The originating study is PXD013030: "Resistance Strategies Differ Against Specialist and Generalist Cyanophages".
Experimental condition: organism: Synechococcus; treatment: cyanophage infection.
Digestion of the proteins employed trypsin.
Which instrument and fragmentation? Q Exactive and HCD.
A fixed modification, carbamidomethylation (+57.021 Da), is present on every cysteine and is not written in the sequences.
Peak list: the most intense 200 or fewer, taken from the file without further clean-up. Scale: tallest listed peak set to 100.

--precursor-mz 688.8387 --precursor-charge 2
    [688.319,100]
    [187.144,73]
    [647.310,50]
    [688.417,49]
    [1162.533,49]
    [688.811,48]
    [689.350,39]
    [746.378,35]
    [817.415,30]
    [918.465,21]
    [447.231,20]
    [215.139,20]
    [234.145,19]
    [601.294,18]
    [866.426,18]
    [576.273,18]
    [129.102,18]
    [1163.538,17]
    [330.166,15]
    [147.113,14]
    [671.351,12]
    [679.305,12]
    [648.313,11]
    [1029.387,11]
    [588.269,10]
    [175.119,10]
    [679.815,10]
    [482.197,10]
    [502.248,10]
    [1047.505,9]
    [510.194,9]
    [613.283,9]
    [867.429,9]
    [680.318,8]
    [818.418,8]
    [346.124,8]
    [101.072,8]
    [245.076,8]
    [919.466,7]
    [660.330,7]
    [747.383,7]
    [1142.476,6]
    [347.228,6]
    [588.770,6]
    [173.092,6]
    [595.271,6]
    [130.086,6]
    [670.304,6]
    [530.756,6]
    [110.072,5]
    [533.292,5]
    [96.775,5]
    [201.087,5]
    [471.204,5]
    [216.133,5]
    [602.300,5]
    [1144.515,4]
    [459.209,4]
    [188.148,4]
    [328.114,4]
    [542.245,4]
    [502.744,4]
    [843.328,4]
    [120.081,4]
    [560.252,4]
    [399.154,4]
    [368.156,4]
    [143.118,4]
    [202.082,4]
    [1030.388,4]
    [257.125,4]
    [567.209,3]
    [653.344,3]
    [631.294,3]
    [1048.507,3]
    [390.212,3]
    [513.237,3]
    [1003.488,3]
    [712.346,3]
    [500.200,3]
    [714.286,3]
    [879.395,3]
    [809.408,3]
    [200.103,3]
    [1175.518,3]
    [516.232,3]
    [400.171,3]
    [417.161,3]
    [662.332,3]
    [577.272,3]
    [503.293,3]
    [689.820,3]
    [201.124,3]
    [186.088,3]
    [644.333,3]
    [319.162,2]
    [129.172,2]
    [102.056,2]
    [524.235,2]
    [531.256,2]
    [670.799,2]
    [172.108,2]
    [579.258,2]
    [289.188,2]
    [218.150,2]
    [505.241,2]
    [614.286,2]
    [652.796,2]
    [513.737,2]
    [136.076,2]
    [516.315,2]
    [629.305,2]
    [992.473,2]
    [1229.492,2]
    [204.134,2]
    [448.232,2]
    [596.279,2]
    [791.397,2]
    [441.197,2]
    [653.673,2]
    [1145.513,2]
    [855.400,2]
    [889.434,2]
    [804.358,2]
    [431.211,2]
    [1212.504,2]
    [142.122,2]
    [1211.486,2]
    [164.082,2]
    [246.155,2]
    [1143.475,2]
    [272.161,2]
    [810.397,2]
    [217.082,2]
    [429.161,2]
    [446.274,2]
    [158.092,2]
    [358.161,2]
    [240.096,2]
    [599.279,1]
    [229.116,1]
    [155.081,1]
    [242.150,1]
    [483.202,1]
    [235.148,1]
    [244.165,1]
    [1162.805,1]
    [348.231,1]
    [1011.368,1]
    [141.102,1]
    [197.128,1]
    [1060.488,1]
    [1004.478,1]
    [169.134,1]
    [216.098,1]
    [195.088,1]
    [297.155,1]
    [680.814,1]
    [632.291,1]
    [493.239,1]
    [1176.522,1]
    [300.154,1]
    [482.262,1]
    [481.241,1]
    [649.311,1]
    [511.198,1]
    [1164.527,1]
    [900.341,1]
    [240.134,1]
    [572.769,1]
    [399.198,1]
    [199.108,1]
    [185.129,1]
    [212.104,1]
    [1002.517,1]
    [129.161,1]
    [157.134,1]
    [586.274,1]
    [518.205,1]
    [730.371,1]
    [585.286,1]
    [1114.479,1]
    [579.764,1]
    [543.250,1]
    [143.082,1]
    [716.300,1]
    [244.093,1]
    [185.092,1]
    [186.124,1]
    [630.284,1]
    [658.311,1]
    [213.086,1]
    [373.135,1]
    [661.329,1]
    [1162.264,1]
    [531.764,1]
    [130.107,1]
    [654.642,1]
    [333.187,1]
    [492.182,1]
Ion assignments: E immonium (102.056), int TA-H2O (155.081), y1-NH3 (158.092), int TA (173.092), y1 (175.119), a2 (187.144), a2 M+1 (188.148), b2-H2O (197.128), int AE (201.087), int ID-CO (201.124), int GGS (202.082), b2 (215.139), int GSA (216.098), int DE-CO (217.082), int ID (229.116), int AVA (242.150), int EGG (244.093), int DE (245.076), y2 (246.155), int TAV (272.161), int VAE (300.154), int DET-H2O (328.114), b3 (330.166), y3 (333.187), int DET (346.124), int IDE (358.161), y4 (390.212), int DETA (417.161), a4 (431.211), b4-H2O (441.197), y5 (447.231), y5 M+1 (448.232), b4 (459.209), b5-H2O (542.245), b5-H2O M+1 (543.250), b5 (560.252), y12-H2O^2 (572.769), y6 (576.273), y6 M+1 (577.272), b6-H2O (613.283), b6-H2O M+1 (614.286), y7-H2O (629.305), y7-NH3 (630.284), b6 (631.294), b6 M+1 (632.291), y7 (647.310), y7 M+1 (648.313), y7 M+2 (649.311), b7-H2O (712.346), y8 (746.378), y8 M+1 (747.383), y9 (817.415), y9 M+1 (818.418), y10 (918.465), y10 M+1 (919.466), y11 (1047.505), y11 M+1 (1048.507), y12-H2O (1144.515), y12-H2O M+1 (1145.513), y12 (1162.533), y12 M+1 (1163.538)
Assignment: TIDETAVAEGGSAR
Confidence in the match: very high
Formula: C55H93N17O24
Calculated mass: 1375.6579 Da
Share of listed intensity explained: 43%
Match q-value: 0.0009
Termini: one end was not made by the enzyme